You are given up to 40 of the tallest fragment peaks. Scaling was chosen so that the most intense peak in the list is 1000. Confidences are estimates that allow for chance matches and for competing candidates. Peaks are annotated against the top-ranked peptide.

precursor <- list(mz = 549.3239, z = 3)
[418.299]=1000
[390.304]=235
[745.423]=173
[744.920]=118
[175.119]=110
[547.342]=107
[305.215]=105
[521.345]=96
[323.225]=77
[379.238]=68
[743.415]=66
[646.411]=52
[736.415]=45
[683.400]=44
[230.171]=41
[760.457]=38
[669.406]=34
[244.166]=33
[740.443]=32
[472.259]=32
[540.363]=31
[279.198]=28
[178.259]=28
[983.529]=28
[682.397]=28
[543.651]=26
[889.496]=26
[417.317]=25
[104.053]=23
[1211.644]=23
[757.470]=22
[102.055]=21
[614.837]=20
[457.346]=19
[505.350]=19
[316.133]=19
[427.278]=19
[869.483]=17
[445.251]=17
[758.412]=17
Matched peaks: 102.055 = immonium E, 175.119 = y1, 279.198 = y4(2+), 305.215 = cleaved tag, 379.238 = y6(2+), 390.304 = a1, 418.299 = b1, 427.278 = y3-NH3, 540.363 = y4-NH3, 543.651 = prec-NH3(3+), 547.342 = b2, 614.837 = y10(2+), 646.411 = b3, 669.406 = y5-NH3, 740.443 = y6-NH3, 757.470 = y6, 760.457 = b4, 869.483 = y7-NH3, 889.496 = b5, 983.529 = y8-NH3, 1211.644 = y10-NH3
Best candidate: (+304.21)-LEVNEAELLRR
Match probability: 99%
Mods: a TMTpro tag on the N-terminus
Mass error: +0.9 ppm
Share of listed intensity explained: 69%
Cleavages seen: 7 of 10
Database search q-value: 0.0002
Protein: Caveolae-associated protein 1 (Cavin1, O54724)
Protein positions: 140-150
Precursor neutral mass: 1644.950 Da
Residues the ladder does not order: A6-E7, L8-R10

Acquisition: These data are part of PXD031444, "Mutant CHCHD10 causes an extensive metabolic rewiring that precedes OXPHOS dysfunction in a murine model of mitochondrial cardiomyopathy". Sample origin: Mus musculus. Proteins were proteolysed with trypsin. Run on Orbitrap Fusion Lumos, fragmented with HCD.